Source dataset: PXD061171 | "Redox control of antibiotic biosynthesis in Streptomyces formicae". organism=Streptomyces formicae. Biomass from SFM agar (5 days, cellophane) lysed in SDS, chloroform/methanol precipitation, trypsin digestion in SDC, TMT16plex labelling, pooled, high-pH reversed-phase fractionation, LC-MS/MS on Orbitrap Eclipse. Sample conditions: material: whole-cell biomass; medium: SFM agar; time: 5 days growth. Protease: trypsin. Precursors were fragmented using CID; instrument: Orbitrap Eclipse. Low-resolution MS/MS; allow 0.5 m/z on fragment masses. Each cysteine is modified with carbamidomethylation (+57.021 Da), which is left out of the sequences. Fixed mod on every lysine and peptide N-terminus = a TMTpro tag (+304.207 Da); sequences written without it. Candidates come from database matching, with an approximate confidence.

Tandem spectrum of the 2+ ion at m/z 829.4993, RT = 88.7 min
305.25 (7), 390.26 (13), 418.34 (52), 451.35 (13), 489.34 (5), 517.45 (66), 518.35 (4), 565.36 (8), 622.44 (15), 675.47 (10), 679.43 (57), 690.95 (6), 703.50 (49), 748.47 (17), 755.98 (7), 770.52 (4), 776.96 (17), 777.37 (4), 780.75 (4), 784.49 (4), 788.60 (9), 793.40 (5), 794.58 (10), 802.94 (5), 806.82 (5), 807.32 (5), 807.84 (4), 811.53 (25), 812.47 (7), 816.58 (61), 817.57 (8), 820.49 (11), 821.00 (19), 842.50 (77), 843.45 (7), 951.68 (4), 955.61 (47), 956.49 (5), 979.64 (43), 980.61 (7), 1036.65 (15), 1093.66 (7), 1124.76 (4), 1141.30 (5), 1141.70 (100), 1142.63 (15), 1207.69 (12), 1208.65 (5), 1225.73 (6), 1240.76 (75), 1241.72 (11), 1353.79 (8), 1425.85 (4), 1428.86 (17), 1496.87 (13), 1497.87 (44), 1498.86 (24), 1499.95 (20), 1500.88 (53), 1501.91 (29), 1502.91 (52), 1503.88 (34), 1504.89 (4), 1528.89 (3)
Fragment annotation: 451.35 y1, 565.36 y2, 622.44 y3, 679.43 y4, 842.50 y5, 955.61 y6, 1141.70 y7, 1240.76 y8, 418.34 b1, 517.45 b2, 703.50 b3, 816.58 b4, 979.64 b5, 1036.65 b6, 1093.66 b7, 1207.69 b8, 1124.76 y7-NH3, 390.26 a1, 489.34 a2, 675.47 a3, 788.60 a4, 951.68 a5, 820.49 prec-H2O 2+, 518.35 b2 M+1, 817.57 b4 M+1, 843.45 y5 M+1, 956.49 y6 M+1, 980.61 b5 M+1, 1142.63 y7 M+1, 1208.65 b8 M+1, 1241.72 y8 M+1
Proposed peptide: LVWIYGGNK (prob. 0.99)
Elemental formula: C67[13C]14H126N14[15N]4O18
Precursor mass error: -0.5 ppm
Bond coverage: 8 of 8
Protein: Secreted protein (KY5_1000c, A0A291Q3D1)
Location: 221-229
Taxon: Streptomyces formicae
Stretches of unproven order: none